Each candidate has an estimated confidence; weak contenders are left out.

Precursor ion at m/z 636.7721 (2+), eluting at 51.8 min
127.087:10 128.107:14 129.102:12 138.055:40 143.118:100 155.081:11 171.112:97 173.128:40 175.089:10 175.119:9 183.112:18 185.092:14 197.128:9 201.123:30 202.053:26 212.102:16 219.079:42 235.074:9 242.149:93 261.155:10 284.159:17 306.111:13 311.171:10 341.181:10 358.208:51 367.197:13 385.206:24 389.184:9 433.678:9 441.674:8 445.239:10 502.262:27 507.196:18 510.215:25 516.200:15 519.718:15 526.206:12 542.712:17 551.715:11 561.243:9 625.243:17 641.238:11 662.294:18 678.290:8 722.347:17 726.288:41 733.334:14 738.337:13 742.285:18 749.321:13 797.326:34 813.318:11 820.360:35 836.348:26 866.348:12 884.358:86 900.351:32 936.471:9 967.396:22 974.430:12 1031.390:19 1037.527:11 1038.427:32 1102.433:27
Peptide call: AVAM(ox)SATDGM(ox)MR
Probability: 0.50
Alternative assignments: AVAM(ox)SATDGMM(ox)R [0.45]
Source protein: ATP synthase subunit beta, chloroplastic (atpB, P06284)
Location: 74-85
Species: Marchantia polymorpha
Precursor neutral mass: 1271.530 Da
Peak identities, assuming the first:
a2: 143.12
b2: 171.11
b3: 242.15
y8: 884.36
int AM(ox): 219.08
y6: 726.29
y8-64: 820.36
y7: 797.33
y10-64: 1038.43
y10: 1102.43
y4: 510.22
y9-64: 967.40
y9: 1031.39
y9-18^2: 507.20
y6-64: 662.29
y10-18^2: 542.71
y5: 625.24
y10-64^2: 519.72
y9^2: 516.20
int AM(ox)S: 306.11
y8-18: 866.35
y10^2: 551.72
y1: 175.12
y5-64: 561.24
int M(ox)S: 235.07
y8-18^2: 433.68
b4: 389.18

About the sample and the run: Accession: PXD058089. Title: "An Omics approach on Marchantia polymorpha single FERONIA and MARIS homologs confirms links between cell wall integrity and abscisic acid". The sample was taken from Marchantia polymorpha. Sample conditions: run type: fraction series; material: thallus with rhizoids; pooled conditions: Tak-1, Tak-2, Mpfer-1, Mpmri-1; extract: strong cation exchange fractionation; fraction: SCX fraction 6. For digestion, trypsin was used. Peptides were fragmented with HCD and the spectra were recorded on Q Exactive Plus.